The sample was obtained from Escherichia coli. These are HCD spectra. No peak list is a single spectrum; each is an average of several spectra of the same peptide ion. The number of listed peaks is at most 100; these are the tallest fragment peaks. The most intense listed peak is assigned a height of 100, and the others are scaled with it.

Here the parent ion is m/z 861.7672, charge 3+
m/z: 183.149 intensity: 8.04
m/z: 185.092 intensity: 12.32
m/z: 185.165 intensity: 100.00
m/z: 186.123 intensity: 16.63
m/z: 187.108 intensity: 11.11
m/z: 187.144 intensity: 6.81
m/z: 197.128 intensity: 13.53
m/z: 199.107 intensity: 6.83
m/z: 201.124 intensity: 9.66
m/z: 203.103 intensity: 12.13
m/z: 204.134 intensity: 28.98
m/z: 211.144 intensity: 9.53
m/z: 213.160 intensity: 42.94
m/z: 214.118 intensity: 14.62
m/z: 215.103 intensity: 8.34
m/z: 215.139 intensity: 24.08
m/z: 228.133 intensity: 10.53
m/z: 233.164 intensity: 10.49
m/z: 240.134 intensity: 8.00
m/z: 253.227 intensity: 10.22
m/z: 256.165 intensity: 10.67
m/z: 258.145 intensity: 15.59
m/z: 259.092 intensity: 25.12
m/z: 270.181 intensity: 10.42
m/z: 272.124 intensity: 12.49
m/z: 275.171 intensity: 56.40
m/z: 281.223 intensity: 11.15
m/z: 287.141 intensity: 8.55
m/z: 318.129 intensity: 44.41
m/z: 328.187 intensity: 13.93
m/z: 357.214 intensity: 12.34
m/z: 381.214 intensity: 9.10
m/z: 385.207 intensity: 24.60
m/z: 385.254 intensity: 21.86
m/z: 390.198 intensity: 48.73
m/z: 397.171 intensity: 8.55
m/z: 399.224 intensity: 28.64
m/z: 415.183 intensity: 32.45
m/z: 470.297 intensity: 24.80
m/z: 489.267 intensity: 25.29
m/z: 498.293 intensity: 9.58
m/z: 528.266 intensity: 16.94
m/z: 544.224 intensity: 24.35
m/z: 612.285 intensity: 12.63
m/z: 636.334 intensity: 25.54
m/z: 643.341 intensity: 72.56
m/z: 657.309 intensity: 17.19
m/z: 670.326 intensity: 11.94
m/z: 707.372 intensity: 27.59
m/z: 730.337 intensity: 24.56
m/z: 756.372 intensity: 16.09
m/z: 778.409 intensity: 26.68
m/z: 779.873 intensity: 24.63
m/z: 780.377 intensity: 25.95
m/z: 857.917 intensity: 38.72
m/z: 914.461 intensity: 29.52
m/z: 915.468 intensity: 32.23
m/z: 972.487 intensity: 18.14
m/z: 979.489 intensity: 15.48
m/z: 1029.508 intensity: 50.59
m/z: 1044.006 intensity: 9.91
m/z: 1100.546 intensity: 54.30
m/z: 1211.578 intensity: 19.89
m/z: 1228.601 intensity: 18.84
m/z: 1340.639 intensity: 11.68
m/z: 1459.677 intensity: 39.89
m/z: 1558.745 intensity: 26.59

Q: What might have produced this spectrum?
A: LVDGLEEIGVVCQQAGGHAAFVDAGK (near certain, 99%)

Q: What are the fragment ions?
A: [(185.17, "a2"), (275.17, "y3"), (1100.55, "y12"), (1029.51, "y11"), (390.20, "y4"), (213.16, "b2"), (1459.68, "y15"), (857.92, "y18^2+"), (415.18, "internal DGLE"), (915.47, "y9"), (914.46, "y19^2+"), (204.13, "y2"), (399.22, "internal EIGV"), (707.37, "y7"), (778.41, "y8"), (1558.75, "y16"), (780.38, "y16^2+ iso1"), (636.33, "y6"), (489.27, "y5"), (259.09, "internal EE"), (470.30, "a5"), (779.87, "y16^2+"), (385.21, "b4"), (730.34, "y15^2+"), (1211.58, "y13-NH3"), (1228.60, "y13"), (972.49, "y10"), (186.12, "y2-H2O"), (756.37, "b7"), (258.15, "y3-NH3"), (328.19, "b3"), (272.12, "internal VDG"), (357.21, "a4"), (670.33, "y14-NH3^2+"), (187.11, "y2-NH3"), (256.17, "internal GVV"), (270.18, "internal IGV"), (498.29, "b5"), (215.10, "internal VD")]

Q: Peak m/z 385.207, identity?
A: That's b4 at m/z 385.207, in other words the first 4 residues (LVDG), charge 1+.

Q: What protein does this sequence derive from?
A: Tryptophanase (tnaA, P0A853), residues 341 to 366.

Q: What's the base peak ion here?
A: m/z 185.165 is due to a2, that is, the first 2 residues (LV), charge 1+, minus CO.